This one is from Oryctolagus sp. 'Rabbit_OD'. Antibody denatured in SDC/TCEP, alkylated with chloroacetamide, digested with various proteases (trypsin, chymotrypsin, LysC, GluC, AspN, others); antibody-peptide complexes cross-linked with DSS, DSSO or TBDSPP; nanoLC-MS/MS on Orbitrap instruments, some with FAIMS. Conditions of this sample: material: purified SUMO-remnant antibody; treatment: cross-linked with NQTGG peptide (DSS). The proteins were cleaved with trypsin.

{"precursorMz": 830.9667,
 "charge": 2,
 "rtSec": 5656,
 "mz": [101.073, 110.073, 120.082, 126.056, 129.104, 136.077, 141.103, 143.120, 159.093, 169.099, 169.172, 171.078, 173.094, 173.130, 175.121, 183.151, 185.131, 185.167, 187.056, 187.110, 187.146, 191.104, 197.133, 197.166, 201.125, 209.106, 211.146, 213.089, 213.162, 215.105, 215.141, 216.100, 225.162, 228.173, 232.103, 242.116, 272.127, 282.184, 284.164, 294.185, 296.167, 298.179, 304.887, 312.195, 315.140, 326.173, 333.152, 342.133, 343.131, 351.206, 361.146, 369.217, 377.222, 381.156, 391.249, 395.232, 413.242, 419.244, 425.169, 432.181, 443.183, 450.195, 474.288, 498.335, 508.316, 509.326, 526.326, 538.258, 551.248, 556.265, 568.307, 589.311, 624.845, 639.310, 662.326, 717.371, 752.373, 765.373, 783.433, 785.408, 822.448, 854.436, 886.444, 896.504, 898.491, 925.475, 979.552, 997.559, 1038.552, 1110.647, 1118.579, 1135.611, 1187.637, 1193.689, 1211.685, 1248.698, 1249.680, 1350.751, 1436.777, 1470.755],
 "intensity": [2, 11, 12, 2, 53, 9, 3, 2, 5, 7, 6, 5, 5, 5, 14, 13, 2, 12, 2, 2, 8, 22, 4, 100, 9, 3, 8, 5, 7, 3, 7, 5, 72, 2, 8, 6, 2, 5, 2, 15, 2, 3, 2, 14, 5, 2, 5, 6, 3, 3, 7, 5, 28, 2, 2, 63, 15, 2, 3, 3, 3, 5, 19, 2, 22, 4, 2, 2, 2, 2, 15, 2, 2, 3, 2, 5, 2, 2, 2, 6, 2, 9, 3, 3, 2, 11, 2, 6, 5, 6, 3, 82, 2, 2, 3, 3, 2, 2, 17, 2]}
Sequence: [Delta:H(2)C(2)]-VVSTLPIAHQDWLR (prob. 0.85) or something else (prob. 0.15)
PTMs: an acetaldehyde adduct on the N-terminus
Intensity explained: 63%
Protein match: Immunoglobulin heavy constant mu (IGHM, G1THZ6)
Precursor neutral mass: 1659.919 Da
Stretches of unproven order: V1-V2, W12-L13
Identified fragments: 175.121 -> y1+ | 474.288 -> y3+ | 589.311 -> y4+ | 717.371 -> y5+ | 854.436 -> y6+ | 925.475 -> y7+ | 1038.552 -> y8+ | 1135.611 -> y9+ | 568.307 -> y9++ | 1248.698 -> y10+ | 624.845 -> y10++ | 1436.777 -> y12+ | 225.162 -> b2+ | 312.195 -> b3+ | 413.242 -> b4+ | 526.326 -> b5+ | 1187.637 -> b11+ | 1118.579 -> y9-NH3+ | 294.185 -> b3-H2O+ | 395.232 -> b4-H2O+ | 508.316 -> b5-H2O+ | 197.166 -> a2+ | 498.335 -> a5+ | 822.448 -> precursor-NH3++ | 169.099 -> int. VS-H2O | 183.151 -> int. LP-CO | 185.131 -> int. IA | 187.110 -> int. VS | 187.146 -> int. TL-CO | 209.106 -> int. AH | 211.146 -> int. LP | 215.141 -> int. TL | 282.184 -> int. PIA | 381.156 -> int. HQD | 419.244 -> int. PIAH | 101.073 -> imm Q | 110.073 -> imm H | 159.093 -> imm W